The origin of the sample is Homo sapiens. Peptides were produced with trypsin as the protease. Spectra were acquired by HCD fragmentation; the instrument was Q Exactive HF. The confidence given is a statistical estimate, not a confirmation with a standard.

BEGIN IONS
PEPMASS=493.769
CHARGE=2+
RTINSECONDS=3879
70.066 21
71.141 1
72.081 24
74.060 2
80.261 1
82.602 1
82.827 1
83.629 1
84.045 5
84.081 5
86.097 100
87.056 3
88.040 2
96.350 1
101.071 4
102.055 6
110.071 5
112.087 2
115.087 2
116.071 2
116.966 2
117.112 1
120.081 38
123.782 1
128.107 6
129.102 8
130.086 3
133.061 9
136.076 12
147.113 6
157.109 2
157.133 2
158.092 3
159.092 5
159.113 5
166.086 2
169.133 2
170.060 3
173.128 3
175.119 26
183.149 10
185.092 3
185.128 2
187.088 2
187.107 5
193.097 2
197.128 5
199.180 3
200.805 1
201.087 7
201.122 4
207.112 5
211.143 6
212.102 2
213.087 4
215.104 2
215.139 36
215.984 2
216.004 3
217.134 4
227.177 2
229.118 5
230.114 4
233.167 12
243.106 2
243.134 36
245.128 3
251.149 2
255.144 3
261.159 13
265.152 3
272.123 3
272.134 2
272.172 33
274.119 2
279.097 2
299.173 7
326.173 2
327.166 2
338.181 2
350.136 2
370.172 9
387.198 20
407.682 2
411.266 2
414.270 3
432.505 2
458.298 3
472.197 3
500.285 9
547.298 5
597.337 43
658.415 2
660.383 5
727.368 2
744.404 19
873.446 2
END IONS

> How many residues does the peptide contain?
8 amino acid residues.

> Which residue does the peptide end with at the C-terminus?
R = arginine.

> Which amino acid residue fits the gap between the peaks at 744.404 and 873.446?
Subtraction gives 129.042, which matches the residue mass of glutamate (E) (129.043).

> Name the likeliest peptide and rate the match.
IEFPLPDR, probability 99%

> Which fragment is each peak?
70.066 = P immonium, 84.045 = E-18 immonium, 86.097 = L/I immonium, 88.040 = D immonium, 102.055 = E immonium, 112.087 = R-17 immonium, 120.081 = F immonium, 157.109 = y1-18, 158.092 = y1-17, 175.119 = y1, 183.149 = internal PL-28, 185.092 = internal PD-28, 211.143 = internal PL, 213.087 = internal PD, 215.139 = a2, 217.134 = internal FP-28, 243.134 = b2, 245.128 = internal FP, 272.134 = y2-18, 299.173 = y5^2, 326.173 = internal LPD, 370.172 = y3-17, 387.198 = y3, 500.285 = y4, 597.337 = y5, 744.404 = y6, 873.446 = y7

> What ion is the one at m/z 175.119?
m/z 175.119 = y1; the last residue (R), charge 1+.

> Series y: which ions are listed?
y1, y3, y4, y5, y6 and y7.